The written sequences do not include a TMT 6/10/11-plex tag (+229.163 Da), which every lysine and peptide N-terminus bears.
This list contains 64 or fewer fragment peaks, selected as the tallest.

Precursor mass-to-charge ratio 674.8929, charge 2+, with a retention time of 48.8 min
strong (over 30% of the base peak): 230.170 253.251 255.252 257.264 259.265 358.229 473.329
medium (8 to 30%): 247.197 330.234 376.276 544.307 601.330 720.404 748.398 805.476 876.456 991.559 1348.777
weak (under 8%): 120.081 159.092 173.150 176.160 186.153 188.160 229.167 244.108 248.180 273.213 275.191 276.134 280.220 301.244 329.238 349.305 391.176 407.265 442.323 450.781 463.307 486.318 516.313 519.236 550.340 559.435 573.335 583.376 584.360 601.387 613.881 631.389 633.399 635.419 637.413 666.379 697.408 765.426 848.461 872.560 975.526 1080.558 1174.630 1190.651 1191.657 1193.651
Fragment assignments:
120.081,imm. F
159.092,imm. W
230.170,whole tag
330.234,a1
358.229,b1
376.276,y1
391.176,internal WGF
473.329,y2
516.313,a2
519.236,internal WGFQ
544.307,b2
573.335,a3
583.376,y3-H2O
584.360,y3-NH3
601.330,b3
601.387,y3
666.379,precursor-NH3++
720.404,a4
748.398,b4
805.476,y5
848.461,a5
876.456,b5
991.559,y6
1348.777,precursor
Candidates, best first:
  QWGFQPK (confidence 99%)
Modifications: only the fixed ones | Monoisotopic mass: 1347.7705 Da | Matched intensity: 44%

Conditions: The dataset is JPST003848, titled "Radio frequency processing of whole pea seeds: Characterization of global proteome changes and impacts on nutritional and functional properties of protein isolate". Sample organism: Lathyrus oleraceus subsp. oleraceus. Protein isolate from pea seeds, TMT labelling, fractionation into 8 fractions per plex, LC-MS/MS on Q Exactive. Sample conditions: material: seed protein isolate. Digestion enzyme: trypsin. Instrument used: Q Exactive.